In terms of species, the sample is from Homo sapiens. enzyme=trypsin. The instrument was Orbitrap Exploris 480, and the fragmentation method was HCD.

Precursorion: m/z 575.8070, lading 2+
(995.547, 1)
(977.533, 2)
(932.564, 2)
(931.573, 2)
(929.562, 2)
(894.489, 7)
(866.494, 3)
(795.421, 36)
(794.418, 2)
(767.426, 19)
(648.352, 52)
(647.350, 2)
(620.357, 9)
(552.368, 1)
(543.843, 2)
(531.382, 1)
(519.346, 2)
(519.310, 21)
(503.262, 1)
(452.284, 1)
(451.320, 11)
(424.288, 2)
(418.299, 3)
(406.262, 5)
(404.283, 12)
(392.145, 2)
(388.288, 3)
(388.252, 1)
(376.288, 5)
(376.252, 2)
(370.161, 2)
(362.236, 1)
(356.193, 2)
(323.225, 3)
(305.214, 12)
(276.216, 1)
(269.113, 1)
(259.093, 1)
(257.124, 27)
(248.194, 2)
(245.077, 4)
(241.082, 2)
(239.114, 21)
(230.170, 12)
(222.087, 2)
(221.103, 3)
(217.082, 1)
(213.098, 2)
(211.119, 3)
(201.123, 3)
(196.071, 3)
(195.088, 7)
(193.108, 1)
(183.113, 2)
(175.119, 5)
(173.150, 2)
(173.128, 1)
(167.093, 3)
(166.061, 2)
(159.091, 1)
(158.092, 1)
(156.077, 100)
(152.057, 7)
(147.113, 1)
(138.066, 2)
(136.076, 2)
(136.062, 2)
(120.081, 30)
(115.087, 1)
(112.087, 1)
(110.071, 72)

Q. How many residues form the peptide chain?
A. 7 amino acid residues.

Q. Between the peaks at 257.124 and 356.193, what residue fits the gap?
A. The two peaks differ by 99.069; this matches valine (V), residue mass 99.068.

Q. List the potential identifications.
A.
  [+304.2071]-VDEFVTH	0.98

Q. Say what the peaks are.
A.
110.07: imm. H
120.08: imm. F
138.07: y1-H2O
156.08: y1
173.13: int(VT-CO)
183.11: int(VT-H2O)
201.12: int(VT)
217.08: int(DE-CO)
239.11: y2-H2O
245.08: int(DE)
257.12: y2
305.21: cleaved tag
356.19: y3
376.29: a1
392.15: int(DEF)
404.28: b1
503.26: y4
519.31: b2
620.36: a3
648.35: b3
767.43: a4
795.42: b4
866.49: a5
894.49: b5
977.53: b6-H2O